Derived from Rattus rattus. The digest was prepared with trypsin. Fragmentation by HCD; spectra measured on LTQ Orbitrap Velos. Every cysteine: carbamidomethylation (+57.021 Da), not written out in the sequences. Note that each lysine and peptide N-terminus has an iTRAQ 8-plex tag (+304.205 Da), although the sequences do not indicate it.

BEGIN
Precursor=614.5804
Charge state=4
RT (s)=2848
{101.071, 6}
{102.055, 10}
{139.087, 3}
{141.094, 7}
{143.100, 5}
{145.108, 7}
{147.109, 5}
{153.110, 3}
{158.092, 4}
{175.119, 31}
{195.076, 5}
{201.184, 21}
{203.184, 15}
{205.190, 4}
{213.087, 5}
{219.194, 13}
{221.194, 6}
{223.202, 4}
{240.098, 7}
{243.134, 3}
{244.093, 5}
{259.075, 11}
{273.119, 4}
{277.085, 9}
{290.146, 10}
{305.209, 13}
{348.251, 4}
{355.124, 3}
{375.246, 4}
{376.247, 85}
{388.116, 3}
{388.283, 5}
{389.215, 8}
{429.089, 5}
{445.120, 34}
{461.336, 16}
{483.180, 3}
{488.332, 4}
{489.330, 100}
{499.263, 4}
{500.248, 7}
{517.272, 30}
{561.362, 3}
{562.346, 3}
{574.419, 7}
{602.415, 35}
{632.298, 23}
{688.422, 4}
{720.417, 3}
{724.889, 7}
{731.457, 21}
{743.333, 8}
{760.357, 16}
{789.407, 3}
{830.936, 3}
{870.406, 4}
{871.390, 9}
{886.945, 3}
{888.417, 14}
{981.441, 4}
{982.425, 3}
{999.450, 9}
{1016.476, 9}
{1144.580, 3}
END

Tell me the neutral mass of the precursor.
2454.292 Da, the result of (m/z minus 1.00728) times 4.

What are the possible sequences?
  ALIEM[Oxidation]EKQQQDQVDR | 99%

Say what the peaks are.
mz,ion
101.071,immonium Q
102.055,immonium E
158.092,y1-NH3
175.119,y1
243.134,internal IE
244.093,internal QD
259.075,internal EM[Oxidation]-H2O
273.119,y2-NH3
277.085,internal EM[Oxidation]
290.146,y2
305.209,cleaved tag
348.251,a1
376.247,b1
389.215,y3
461.336,a2
489.330,b2
499.263,y4-H2O
500.248,y4-NH3
517.272,y4
561.362,internal KQ
562.346,internal EK
574.419,a3
602.415,b3
632.298,y5
720.417,b7²⁺
724.889,y9²⁺
731.457,b4
743.333,y6-NH3
760.357,y6
789.407,y10²⁺
870.406,y7-H2O
871.390,y7-NH3
888.417,y7
999.450,y8-NH3
1016.476,y8

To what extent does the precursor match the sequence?
The calculated value is m/z 614.5822, and the resulting error is -3.0 ppm.